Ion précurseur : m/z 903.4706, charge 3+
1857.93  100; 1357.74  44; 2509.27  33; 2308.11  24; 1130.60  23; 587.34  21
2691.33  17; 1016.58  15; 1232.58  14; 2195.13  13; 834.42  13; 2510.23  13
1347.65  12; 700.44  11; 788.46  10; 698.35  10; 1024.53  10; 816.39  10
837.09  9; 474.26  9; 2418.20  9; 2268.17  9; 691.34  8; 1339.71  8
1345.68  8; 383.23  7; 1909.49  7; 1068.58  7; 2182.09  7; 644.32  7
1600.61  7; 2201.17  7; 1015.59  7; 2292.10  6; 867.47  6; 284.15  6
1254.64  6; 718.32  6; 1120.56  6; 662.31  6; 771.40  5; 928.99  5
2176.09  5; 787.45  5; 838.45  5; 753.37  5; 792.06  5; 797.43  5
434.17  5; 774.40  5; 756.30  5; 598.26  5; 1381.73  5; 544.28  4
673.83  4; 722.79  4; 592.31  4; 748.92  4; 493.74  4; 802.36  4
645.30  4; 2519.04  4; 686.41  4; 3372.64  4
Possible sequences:
- TVTVNM[Oxidation]TAW[Oxidation]TIIYNGTLVHEVWK	40%
- anything else	60%
Peak annotations:
1857.93  100 "y15-NH3"; 1357.74  44 "?"; 2509.27  33 "?"; 2308.11  24 "y19"; 1130.60  23 "?"; 587.34  21 "?"
2691.33  17 "?"; 1016.58  15 "?"; 1232.58  14 "b11-H2O"; 2195.13  13 "?"; 834.42  13 "b8"; 2510.23  13 "?"
1347.65  12 "?"; 700.44  11 "?"; 788.46  10 "?"; 698.35  10 "y5"; 1024.53  10 "?"; 816.39  10 "b8-H2O"
837.09  9 "?"; 474.26  9 "?"; 2418.20  9 "?"; 2268.17  9 "?"; 691.34  8 "?"; 1339.71  8 "?"
1345.68  8 "y11"; 383.23  7 "b4-H2O"; 1909.49  7 "?"; 1068.58  7 "y9"; 2182.09  7 "?"; 644.32  7 "b6-H2O"
1600.61  7 "?"; 2201.17  7 "?"; 1015.59  7 "?"; 2292.10  6 "?"; 867.47  6 "?"; 284.15  6 "b3-H2O"
1254.64  6 "y21^2+"; 718.32  6 "?"; 1120.56  6 "?"; 662.31  6 "b6"; 771.40  5 "?"; 928.99  5 "y15-H2O^2+"
2176.09  5 "y18-H2O"; 787.45  5 "?"; 838.45  5 "?"; 753.37  5 "?"; 792.06  5 "?"; 797.43  5 "y6"
434.17  5 "?"; 774.40  5 "?"; 756.30  5 "?"; 598.26  5 "?"; 1381.73  5 "?"; 544.28  4 "y4-NH3"
673.83  4 "?"; 722.79  4 "?"; 592.31  4 "?"; 748.92  4 "?"; 493.74  4 "?"; 802.36  4 "?"
645.30  4 "b6-NH3"; 2519.04  4 "?"; 686.41  4 "?"; 3372.64  4 "?"

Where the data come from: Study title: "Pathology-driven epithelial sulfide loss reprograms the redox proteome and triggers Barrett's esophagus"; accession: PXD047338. Derived from Homo sapiens. Experimental condition: material: esophageal biopsy. Enzyme used for proteolysis: trypsin. Which instrument? timsTOF Pro 2.